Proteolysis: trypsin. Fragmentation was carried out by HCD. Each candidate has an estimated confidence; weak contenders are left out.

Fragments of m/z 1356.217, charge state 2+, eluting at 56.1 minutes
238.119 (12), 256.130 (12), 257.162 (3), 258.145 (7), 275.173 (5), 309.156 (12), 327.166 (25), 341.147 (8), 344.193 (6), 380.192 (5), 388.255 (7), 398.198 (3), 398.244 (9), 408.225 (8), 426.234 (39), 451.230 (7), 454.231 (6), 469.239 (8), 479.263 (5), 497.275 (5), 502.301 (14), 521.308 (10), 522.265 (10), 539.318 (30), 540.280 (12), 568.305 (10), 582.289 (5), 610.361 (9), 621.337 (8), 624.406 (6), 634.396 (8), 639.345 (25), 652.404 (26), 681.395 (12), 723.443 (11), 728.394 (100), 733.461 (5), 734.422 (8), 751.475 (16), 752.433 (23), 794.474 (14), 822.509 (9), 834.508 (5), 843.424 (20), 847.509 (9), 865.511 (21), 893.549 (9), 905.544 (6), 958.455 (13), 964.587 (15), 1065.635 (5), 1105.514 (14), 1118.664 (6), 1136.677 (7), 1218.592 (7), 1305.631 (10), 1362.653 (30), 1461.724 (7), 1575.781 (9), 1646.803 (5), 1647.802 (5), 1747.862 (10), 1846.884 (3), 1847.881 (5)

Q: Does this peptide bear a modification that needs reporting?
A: The answer is no.

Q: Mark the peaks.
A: {"y2 +QK": 275.173, "y3 +L": 388.255, "y4 +N": 502.301, "y6 +PE": 728.394, "y7 +D": 843.424, "y8 +D": 958.455, "y9 +F": 1105.514, "y10 +L": 1218.592, "y11 +S": 1305.631, "y12 +G": 1362.653, "y13 +V": 1461.724, "y14 +N": 1575.781, "y15 +A": 1646.803, "y16 +T": 1747.862, "b6": 469.239, "b7 +A": 540.280, "b8 +V": 639.345, "b9 +L": 752.433, "b10 +L": 865.511, "b11 +V": 964.587, "b12 +T": 1065.635, "b13 +A": 1136.677, "y2-18": 257.162, "y2-17": 258.145, "b6-18": 451.230, "b7-18": 522.265, "b8-18": 621.337, "b9-18": 734.422, "b10-18": 847.509, "b13-18": 1118.664, "PGT-18 internal": 238.119, "PGT internal": 256.130, "APGT internal": 327.166, "PEN internal": 341.147, "PGTAV internal": 426.234, "PENL internal": 454.231, "PGTAVL internal": 539.318, "PENLQ internal": 582.289, "y15 iso1": 1647.802}

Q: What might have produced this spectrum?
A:
- AAAPGTAVLLVTANVGSLFDDPENLQK (near certain, 99%)

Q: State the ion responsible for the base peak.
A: m/z 728.394 is labelled y6, which refers to the last 6 residues (PENLQK), charge 1+.

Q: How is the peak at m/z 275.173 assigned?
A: Ion y2 is the peak at m/z 275.173: the last 2 residues (QK), charge 1+.

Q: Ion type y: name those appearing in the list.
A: y2, y3, y4, y6, y7, y8, y9, y10, y11, y12, y13, y14, y15 and y16.

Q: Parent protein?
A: Inositol polyphosphate-5-phosphatase A (INPP5A, Q14642), residues 5 to 31.